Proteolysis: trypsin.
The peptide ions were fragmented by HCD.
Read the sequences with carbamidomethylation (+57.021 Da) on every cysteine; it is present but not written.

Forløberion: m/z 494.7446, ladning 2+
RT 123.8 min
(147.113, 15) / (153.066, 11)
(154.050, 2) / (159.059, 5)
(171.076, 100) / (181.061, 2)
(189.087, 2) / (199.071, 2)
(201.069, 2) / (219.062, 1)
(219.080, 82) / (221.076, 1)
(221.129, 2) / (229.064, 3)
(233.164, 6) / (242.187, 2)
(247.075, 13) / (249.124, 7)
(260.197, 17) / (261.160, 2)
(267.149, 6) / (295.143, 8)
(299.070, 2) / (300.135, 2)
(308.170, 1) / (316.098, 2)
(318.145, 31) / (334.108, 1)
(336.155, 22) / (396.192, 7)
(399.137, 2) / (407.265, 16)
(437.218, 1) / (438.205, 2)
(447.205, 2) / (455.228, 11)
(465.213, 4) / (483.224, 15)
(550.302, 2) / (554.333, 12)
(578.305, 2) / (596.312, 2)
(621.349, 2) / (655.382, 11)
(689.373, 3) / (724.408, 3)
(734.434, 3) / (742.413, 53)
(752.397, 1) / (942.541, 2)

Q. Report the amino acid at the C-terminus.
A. K (lysine).

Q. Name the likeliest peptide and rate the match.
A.
1. DMSTFFIK (prob. 0.99)

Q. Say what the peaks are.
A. 147.11 = y1, 171.08 = internal ST-H2O, 189.09 = internal ST, 219.08 = a2, 221.13 = internal TF-CO, 229.06 = b2-H2O, 233.16 = internal FI-CO, 242.19 = y2-H2O, 247.08 = b2, 249.12 = internal TF, 260.20 = y2, 261.16 = internal FI, 267.15 = internal FF-CO, 295.14 = internal FF, 316.10 = b3-H2O, 318.15 = internal STF-H2O, 334.11 = b3, 336.16 = internal STF, 396.19 = internal TFF, 407.27 = y3, 483.22 = internal STFF, 554.33 = y4, 655.38 = y5, 724.41 = y6-H2O, 742.41 = y6

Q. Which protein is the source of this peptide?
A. Signal peptidase I (B9G79_14255, A0A1Z3NB23, Bdellovibrio bacteriovorus), residues 97 to 104; number of other genes with the same peptide: 2.